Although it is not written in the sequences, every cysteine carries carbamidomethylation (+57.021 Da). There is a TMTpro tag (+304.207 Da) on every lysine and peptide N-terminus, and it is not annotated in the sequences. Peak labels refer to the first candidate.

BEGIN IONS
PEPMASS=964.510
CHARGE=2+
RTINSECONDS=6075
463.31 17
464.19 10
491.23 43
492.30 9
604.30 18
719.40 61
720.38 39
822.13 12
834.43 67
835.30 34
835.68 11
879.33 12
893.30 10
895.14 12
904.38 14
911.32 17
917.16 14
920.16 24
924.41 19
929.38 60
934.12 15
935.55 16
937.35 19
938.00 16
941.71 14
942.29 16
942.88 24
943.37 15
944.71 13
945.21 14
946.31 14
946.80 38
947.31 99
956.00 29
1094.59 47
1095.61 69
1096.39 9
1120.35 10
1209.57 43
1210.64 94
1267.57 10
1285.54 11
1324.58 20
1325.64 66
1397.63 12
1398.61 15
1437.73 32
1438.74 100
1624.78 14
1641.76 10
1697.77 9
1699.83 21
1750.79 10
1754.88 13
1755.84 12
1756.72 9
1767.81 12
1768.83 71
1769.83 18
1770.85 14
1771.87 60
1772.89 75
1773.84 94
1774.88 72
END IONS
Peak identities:
- 1094.59: y10
- 1209.57: y11
- 1324.58: y12
- 1437.73: y13
- 491.23: b1
- 604.30: b2
- 719.40: b3
- 834.43: b4
- 1397.63: b9
- 463.31: a1
- 935.55: a5
- 492.30: b1 iso1
- 835.30: b4 iso1
Best hit: WLDDESSFITAALR [90%]
Elemental formula: C81[13C]7H135N19[15N]2O27
Calculated monoisotopic mass: 1927.0012 Da
Cleavages seen: 5 of 13
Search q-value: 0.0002
Neutral mass: 1927.005 Da
Residues the ladder does not order: E5-I9, T10-R14

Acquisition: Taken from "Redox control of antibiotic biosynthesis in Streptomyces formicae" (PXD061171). The origin of the sample is Streptomyces formicae. Sample conditions: material: whole-cell biomass; medium: SFM agar; time: 5 days growth. The digestion used trypsin. The spectra come from Orbitrap Eclipse, and fragmentation was by CID. Fragment masses are of low resolution, good to about 0.5 m/z.